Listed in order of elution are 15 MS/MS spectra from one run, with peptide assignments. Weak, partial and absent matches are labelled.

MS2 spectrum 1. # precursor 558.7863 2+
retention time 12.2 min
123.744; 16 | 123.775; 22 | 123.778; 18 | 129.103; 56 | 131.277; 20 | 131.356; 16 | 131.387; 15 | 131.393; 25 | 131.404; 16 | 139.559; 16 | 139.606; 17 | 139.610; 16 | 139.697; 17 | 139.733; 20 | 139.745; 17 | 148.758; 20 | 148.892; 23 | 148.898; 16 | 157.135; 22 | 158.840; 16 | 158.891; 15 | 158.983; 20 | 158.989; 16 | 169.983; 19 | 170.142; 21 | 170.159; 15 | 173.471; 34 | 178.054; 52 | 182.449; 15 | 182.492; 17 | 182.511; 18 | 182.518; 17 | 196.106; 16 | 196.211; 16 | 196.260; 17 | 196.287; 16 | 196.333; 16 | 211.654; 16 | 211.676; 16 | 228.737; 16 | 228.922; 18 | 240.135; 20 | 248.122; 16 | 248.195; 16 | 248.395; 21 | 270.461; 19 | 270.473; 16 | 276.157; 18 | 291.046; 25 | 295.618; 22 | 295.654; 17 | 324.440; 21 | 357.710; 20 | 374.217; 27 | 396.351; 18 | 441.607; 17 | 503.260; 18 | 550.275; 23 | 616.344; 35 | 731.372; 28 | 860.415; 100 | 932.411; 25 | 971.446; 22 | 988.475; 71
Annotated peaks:
374.217  y4
503.260  y5 +E
616.344  y6 +L
731.372  y7 +D
860.415  y8 +E
988.475  y9 +Q
971.446  y9-NH3
240.135  b2-NH3
550.275  p-NH3^2
Match: KQEDLEAGAR, almost certain, 99%
Bonds covered: 6 of 9

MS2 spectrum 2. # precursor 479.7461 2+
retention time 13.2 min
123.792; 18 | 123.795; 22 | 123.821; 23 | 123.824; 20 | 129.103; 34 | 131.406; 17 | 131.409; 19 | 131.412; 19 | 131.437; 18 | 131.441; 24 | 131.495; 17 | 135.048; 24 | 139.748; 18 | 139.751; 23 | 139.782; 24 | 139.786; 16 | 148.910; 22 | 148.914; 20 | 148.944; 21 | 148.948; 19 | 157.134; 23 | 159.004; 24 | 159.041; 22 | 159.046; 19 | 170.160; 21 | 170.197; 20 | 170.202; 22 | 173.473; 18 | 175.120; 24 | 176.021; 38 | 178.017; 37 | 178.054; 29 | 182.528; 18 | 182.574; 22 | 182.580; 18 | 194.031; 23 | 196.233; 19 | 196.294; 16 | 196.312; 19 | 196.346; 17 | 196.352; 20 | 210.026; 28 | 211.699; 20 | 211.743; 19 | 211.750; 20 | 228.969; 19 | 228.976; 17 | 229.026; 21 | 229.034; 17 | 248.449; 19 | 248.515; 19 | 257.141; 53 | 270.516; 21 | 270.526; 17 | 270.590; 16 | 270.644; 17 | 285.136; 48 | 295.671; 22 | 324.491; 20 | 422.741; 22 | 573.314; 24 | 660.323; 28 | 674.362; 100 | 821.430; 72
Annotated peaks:
175.120  y1 +R
573.314  y6
674.362  y7 +T
821.430  y8 +F
285.136  b2 +HF
257.141  a2
Match: HFTANAAAR, more likely than not, 75%

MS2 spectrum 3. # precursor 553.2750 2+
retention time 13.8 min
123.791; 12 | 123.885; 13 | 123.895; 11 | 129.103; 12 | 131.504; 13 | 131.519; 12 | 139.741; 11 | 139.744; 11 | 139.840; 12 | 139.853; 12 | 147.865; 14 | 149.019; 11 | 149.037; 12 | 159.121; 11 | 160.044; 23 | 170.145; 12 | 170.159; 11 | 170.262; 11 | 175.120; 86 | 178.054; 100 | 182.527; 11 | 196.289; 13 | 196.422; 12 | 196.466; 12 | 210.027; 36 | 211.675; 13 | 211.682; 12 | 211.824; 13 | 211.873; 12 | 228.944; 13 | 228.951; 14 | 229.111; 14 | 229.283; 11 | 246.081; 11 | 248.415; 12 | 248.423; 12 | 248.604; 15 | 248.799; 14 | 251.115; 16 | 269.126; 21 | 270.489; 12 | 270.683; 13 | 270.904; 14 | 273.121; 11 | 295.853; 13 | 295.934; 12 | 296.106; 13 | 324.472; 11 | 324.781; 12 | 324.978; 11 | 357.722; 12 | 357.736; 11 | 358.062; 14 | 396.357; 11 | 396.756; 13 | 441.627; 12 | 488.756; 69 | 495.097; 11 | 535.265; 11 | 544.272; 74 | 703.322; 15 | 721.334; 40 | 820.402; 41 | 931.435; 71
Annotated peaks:
175.120  y1 +R
721.334  y6
820.402  y7 +V
488.756  y8^2 +R
703.322  b6
931.435  b8 +ID
273.121  y2-NH3
269.126  b2-NH3
544.272  p-H2O^2
Match: ERVGTC[+57.0215]IDR, highly likely, 85%
Bonds covered: 5 of 8

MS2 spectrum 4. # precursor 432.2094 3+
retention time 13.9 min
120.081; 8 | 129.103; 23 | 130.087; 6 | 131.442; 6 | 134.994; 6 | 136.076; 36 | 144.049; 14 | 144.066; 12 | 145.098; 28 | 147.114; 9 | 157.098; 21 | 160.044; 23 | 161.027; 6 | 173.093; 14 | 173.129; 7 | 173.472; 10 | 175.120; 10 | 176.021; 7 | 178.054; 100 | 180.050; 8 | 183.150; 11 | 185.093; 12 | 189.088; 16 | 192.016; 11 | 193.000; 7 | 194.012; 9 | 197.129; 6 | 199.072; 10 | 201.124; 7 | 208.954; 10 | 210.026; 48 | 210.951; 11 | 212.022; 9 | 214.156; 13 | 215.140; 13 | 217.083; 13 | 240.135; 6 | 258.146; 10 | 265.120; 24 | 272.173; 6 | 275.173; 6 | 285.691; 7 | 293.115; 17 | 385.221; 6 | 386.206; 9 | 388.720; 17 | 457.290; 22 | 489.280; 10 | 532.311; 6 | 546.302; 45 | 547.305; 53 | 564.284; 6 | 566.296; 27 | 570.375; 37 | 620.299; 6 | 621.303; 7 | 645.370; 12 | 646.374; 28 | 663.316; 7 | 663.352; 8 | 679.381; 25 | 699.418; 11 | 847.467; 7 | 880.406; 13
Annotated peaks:
147.114  y1 +K
564.284  y4 +EC[+57.0215]K
663.352  y5 +V
880.406  y7 +GC[+57.0215]
173.093  b2 +TA
129.103  y1-H2O
130.087  y1-NH3
145.098  a2
Match: TAEIGC[+57.0215]VEC[+57.0215]KK, highly likely, 85%
Bonds covered: 5 of 10

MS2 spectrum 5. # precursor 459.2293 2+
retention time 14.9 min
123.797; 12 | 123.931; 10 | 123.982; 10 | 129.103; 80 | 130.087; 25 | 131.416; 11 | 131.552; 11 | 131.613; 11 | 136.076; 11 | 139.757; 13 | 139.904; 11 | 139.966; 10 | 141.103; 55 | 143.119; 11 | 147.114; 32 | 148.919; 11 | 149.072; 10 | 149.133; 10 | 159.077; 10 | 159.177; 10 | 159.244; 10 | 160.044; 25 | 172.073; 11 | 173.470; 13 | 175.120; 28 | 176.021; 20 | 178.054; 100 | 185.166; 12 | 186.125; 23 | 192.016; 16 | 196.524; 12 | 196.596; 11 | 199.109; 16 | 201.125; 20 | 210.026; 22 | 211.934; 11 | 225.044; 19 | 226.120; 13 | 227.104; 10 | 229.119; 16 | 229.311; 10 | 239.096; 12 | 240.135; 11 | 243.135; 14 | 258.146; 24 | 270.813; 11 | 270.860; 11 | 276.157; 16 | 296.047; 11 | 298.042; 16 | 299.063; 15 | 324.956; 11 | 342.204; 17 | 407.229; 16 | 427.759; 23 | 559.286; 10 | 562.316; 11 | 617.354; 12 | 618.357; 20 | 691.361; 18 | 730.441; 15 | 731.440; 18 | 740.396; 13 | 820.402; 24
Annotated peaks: -
Match: unassigned

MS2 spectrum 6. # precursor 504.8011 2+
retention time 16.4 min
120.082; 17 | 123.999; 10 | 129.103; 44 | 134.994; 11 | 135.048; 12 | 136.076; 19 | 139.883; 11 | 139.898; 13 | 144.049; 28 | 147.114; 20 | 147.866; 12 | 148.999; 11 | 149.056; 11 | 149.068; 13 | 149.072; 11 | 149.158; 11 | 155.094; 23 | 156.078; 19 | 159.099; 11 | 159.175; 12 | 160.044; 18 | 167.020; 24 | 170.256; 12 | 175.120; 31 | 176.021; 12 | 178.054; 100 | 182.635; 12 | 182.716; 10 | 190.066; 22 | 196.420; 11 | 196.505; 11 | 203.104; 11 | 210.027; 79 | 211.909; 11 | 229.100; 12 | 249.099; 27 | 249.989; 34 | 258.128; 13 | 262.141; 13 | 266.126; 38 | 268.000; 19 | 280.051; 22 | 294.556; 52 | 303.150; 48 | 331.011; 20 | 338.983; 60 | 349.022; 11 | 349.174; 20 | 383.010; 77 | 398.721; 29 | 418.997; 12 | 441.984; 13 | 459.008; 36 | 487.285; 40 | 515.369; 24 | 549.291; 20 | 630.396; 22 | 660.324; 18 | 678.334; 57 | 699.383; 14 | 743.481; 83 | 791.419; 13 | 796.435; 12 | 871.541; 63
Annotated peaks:
175.120  y1 +R
515.369  y4 +LVK
630.396  y5 +D
743.481  y6 +L
871.541  y7 +Q
266.126  b2 +HQ
249.099  b2-NH3
Match: HQLDLVKR, highly likely, 85%
Bonds covered: 5 of 7

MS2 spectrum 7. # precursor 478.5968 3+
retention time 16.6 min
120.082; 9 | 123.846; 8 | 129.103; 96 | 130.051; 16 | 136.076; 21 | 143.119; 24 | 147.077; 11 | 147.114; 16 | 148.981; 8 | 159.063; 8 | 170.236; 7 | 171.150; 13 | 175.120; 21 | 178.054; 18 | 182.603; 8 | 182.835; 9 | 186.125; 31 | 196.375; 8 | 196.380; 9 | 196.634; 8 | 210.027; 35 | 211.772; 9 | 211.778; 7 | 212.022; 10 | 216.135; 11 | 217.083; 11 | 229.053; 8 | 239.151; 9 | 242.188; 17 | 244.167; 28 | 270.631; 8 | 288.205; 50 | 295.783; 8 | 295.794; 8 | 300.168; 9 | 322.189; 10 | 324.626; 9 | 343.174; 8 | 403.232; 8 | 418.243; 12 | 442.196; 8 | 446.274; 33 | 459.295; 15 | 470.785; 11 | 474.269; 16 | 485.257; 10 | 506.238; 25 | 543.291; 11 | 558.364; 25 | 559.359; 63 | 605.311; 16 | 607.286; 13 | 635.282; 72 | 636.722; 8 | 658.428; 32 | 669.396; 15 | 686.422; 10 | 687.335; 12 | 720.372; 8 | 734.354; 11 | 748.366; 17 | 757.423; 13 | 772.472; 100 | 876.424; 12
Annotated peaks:
147.114  y1 +K
244.167  y2 +P
459.295  y4 +SK
558.364  y5 +V
686.422  y6 +Q
343.174  b3 +REG
506.238  b4 +Y
635.282  b5 +E
748.366  b6 +L
876.424  b7 +Q
129.103  y1-H2O
669.396  y6-NH3
607.286  a5
720.372  a6
136.076  immonium Y
Match: REGYELQVSKPK, almost certain, 99%
Bonds covered: 8 of 11

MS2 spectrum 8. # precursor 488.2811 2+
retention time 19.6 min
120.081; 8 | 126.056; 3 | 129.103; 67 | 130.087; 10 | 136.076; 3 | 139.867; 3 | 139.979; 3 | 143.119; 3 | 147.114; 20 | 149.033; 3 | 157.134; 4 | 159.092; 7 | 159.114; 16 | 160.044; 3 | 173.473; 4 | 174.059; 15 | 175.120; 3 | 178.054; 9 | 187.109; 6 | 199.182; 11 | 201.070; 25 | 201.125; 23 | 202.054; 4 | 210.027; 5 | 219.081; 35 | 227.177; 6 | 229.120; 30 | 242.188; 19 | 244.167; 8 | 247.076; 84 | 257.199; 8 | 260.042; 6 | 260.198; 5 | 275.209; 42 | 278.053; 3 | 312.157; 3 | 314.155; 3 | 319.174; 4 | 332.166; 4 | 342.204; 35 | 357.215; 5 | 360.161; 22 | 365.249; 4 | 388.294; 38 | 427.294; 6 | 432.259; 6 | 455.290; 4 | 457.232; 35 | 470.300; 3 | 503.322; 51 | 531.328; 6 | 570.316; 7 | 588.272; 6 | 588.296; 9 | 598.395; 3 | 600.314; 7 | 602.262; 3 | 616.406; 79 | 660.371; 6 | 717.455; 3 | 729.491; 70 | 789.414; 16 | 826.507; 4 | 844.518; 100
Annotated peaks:
147.114  y1 +K
503.322  y4 +EKV
616.406  y5 +I
729.491  y6 +I
365.249  y6^2
844.518  y7 +D
247.076  b2 +MD
360.161  b3 +I
129.103  y1-H2O
130.087  y1-NH3
598.395  y5-H2O
826.507  y7-H2O
219.081  a2
332.166  a3
199.182  int(II-CO)
201.125  int(DI-CO)
227.177  int(II)
229.120  int(DI)
342.204  int(DII)
357.215  int(EKV)
470.300  int(IEKV)
Match: MDIIEKVK, more likely than not, 65%; MDIIEVKK, less likely, 25%
The order of two neighbouring residues is in doubt.

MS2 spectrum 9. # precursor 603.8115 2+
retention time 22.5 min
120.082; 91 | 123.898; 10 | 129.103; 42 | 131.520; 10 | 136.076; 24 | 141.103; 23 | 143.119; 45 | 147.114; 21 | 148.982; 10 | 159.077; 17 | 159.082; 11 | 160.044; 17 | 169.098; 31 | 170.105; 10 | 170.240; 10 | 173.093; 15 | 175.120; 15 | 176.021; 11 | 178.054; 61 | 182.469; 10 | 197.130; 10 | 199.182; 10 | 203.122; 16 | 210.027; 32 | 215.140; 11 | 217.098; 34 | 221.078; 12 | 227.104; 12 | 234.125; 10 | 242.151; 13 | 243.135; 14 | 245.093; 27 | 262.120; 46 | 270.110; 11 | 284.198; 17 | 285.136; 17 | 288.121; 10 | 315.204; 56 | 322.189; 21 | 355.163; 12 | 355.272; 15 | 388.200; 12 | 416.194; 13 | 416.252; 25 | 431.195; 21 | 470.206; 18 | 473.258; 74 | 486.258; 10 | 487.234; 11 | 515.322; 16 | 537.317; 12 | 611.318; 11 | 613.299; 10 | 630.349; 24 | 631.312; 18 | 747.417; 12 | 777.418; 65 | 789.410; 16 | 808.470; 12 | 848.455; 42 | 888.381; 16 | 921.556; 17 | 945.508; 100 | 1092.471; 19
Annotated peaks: -
Match: not identified

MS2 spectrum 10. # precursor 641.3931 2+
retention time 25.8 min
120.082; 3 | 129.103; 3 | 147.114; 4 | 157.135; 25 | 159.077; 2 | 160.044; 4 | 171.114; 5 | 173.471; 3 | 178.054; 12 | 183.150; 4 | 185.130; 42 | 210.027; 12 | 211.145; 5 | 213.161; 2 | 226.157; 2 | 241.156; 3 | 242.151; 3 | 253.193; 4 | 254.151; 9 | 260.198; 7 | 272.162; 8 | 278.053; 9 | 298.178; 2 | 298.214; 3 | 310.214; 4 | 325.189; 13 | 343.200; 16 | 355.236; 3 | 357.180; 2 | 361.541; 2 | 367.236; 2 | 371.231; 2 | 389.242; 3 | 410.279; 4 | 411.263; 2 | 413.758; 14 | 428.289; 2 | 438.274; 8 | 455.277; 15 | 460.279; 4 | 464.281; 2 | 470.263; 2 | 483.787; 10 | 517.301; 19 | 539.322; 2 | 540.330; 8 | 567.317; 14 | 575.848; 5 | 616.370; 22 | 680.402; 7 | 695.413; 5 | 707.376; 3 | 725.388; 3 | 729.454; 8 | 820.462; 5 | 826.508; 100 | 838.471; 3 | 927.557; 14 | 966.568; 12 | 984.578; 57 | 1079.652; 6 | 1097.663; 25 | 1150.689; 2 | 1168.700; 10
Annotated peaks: -
Match: none found

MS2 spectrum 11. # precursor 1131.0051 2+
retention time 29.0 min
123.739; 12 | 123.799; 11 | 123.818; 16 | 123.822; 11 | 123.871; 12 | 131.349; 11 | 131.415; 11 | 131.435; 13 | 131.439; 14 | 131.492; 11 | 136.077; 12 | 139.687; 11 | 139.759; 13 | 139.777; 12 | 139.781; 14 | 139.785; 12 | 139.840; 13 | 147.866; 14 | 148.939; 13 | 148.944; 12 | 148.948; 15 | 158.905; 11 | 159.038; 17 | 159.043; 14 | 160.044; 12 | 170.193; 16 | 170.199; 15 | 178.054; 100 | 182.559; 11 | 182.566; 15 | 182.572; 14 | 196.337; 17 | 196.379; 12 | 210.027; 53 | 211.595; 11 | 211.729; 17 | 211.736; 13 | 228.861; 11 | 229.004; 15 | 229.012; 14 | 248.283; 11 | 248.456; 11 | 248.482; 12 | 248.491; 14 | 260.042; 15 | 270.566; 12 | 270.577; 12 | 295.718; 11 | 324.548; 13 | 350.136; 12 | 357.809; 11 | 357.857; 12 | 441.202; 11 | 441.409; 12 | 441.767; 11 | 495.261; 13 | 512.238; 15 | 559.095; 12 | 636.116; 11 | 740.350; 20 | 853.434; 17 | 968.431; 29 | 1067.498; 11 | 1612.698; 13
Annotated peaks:
968.431  y8
1067.498  y9 +V
1612.698  y14
350.136  b3 +ADY
136.077  immonium Y
Match: ADYVSITDEEAVSAFQEC[+57.0215]AR, about even, 60%

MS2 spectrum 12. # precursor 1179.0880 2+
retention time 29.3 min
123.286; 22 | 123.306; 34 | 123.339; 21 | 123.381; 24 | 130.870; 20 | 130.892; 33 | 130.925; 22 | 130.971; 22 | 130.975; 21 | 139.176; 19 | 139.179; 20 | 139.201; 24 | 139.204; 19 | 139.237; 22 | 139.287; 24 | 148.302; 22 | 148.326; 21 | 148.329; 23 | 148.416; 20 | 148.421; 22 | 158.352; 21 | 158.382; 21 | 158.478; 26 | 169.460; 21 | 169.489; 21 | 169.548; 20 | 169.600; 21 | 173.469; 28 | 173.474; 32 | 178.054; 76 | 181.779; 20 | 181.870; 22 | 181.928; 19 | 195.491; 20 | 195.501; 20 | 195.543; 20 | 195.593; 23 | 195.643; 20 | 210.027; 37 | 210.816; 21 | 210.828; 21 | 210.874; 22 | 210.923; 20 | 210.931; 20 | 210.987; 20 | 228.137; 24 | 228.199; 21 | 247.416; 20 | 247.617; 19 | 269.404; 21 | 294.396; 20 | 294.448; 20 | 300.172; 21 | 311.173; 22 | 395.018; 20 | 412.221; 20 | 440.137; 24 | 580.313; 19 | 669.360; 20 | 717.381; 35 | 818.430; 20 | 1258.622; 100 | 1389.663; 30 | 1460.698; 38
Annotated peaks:
717.381  y7
818.430  y8 +T
1258.622  y12
1389.663  y13 +M
1460.698  y14 +A
300.172  b2 +IW
Match: IWPVNTSVAMPDVETPDTSVAK, highly likely, 90%
Bonds covered: 6 of 21

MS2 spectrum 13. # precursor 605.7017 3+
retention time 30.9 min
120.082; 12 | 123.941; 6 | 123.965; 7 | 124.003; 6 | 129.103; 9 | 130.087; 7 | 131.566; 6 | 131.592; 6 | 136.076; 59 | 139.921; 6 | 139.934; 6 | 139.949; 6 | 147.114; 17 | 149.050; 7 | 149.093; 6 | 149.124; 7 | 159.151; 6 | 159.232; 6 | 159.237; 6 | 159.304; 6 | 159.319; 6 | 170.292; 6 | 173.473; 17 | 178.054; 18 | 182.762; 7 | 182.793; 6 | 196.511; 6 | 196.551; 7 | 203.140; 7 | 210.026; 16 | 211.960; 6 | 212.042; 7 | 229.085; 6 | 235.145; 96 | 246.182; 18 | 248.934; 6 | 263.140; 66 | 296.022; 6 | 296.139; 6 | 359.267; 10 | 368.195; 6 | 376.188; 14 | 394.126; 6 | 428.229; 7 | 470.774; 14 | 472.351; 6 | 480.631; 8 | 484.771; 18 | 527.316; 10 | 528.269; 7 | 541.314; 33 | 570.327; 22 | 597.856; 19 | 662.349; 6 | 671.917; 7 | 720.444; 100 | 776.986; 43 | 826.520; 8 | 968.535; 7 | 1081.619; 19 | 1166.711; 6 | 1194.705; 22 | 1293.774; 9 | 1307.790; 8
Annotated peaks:
147.114  y1 +K
246.182  y2 +V
359.267  y3 +L
472.351  y4 +L
671.917  y11^2
720.444  y12^2 +P
480.631  y12^3
776.986  y13^2 +I
826.520  y14^2 +V
263.140  b2 +YV
129.103  y1-H2O
130.087  y1-NH3
235.145  a2
136.076  immonium Y
Match: YVIPNYIRNPILLVK, almost certain, 99%
Bonds covered: 8 of 14

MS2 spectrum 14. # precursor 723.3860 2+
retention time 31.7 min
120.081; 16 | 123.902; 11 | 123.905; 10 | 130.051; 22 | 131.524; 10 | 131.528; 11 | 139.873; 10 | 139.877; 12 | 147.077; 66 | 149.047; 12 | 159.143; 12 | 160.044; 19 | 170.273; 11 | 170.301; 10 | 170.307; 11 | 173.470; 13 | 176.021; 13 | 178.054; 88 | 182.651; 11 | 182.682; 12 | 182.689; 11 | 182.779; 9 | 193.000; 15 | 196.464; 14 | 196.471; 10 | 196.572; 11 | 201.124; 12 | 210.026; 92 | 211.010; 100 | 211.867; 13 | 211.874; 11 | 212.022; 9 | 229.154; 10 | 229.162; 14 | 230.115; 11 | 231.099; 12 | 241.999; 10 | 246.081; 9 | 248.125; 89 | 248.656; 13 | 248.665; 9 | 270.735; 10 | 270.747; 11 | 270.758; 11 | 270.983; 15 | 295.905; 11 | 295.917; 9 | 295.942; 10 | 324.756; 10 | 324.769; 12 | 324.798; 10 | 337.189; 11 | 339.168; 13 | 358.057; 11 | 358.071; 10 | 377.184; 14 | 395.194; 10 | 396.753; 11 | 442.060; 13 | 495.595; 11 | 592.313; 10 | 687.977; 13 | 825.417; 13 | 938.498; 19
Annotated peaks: -
Match: no peptide assigned

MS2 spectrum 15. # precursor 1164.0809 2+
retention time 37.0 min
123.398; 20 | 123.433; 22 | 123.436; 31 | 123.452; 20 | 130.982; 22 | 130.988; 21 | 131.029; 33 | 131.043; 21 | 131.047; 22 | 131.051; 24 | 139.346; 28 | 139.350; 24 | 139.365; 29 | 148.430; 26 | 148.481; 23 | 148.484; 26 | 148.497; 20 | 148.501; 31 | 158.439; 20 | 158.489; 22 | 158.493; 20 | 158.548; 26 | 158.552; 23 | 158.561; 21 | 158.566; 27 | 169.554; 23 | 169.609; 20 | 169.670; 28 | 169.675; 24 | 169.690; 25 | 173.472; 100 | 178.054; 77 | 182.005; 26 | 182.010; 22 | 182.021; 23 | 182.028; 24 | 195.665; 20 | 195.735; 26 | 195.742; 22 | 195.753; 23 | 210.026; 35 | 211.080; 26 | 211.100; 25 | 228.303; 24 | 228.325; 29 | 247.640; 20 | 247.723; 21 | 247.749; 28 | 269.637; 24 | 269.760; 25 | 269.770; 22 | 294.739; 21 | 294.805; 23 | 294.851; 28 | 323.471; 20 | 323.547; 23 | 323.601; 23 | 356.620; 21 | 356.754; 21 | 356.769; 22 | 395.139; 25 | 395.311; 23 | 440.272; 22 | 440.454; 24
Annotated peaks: -
Match: no reliable match

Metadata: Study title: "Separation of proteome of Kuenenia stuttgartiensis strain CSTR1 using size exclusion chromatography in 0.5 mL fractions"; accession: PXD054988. Sampled organism(s): Candidatus Kuenenia stuttgartensis. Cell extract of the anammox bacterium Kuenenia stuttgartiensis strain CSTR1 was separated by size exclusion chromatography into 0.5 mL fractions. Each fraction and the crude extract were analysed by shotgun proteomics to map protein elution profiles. French press lysis, SEC (Superdex 200, 100 mM ammonium bicarbonate), GAPDH internal standard, DTT/IAA, trypsin digestion, C18 desalting, nano-LC-MS/MS on Orbitrap Fusion, 60 min gradient. Sample conditions: run type: fraction series; strain: CSTR1; material: cell extract; extract: size exclusion fraction F17 (0.5 mL); fraction: F17. Peptides were generated by digestion with trypsin. Instrument: Orbitrap Fusion (fragmentation by HCD).